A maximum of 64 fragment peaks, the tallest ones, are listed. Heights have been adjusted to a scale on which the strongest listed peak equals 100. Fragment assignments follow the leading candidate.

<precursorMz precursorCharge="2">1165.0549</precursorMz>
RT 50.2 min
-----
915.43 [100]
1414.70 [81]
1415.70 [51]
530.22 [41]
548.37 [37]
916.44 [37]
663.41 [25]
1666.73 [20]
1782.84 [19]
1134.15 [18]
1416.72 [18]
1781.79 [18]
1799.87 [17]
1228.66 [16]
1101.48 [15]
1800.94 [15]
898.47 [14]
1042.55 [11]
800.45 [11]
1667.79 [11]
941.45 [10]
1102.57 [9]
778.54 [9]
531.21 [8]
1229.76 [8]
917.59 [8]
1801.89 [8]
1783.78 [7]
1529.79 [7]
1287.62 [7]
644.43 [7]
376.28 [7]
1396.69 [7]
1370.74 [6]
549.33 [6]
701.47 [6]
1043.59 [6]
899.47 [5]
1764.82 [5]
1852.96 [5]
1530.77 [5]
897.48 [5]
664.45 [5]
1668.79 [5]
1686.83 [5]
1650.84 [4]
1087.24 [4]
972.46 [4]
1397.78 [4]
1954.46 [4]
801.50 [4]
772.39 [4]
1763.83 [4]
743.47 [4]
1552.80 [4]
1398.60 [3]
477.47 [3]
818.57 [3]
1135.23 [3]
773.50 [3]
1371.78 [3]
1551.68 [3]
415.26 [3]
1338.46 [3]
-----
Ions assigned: y1 +K(tmt) (376.28), y2 +T (477.47), y3 +A (548.37), y4 +D (663.41), y5 +D (778.54), y6 +Y (941.45), y7 +T (1042.55), y8 +W (1228.66), y10 +GE (1414.70), y11 +D (1529.79), y14 +NGV (1799.87), b2 +(tmt)-AN (415.26), b3 +D (530.22), b4 +N (644.43), b5 +G (701.47), b6 +V (800.45), b7 +D (915.43), b8 +G (972.46), b9 +E (1101.48), b10 +W (1287.62), b12 +TY (1551.68), b13 +D (1666.73), b14 +D (1781.79), b15 +A (1852.96), y10-H2O (1396.69), b7-H2O (897.48), b7-NH3 (898.47), b11-H2O (1370.74), b14-H2O (1763.83), b14-NH3 (1764.82), a6 (772.39), b3 M+1 (531.21), y3 M+1 (549.33), y4 M+1 (664.45), b6 M+1 (801.50), b7-NH3 M+1 (899.47), b7 M+1 (916.44), y7 M+1 (1043.59), b9 M+1 (1102.57), y8 M+1 (1229.76), b11-H2O M+1 (1371.78), y10-H2O M+1 (1397.78), y10 M+1 (1415.70), y11 M+1 (1530.77), b12 M+1 (1552.80), y14 M+1 (1800.94)
Peptide: (tmt)-ANDNGVDGEWTYDDATK(tmt)
Confidence: confident
Not ruled out: none in contention
Mods: a TMT 6/10/11-plex tag on the N-terminus and a TMT 6/10/11-plex tag on K17; Elemental formula: C94[13C]8H151N23[15N]2O37; Share of listed intensity explained: 84%; Cleavages seen: 15 of 16; Organism: Streptococcus sp.; Neutral mass: 2328.095 Da; Specificity: one end was not made by the enzyme; Order not shown by the fragments: A1-N2

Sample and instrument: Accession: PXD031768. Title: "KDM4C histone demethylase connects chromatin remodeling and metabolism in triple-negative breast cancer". The sample under study is from Homo sapiens. Digest: trypsin. Peptides were fragmented with CID and the spectra were recorded on LTQ Orbitrap Velos. MS2 resolution: low (0.5 m/z tolerance).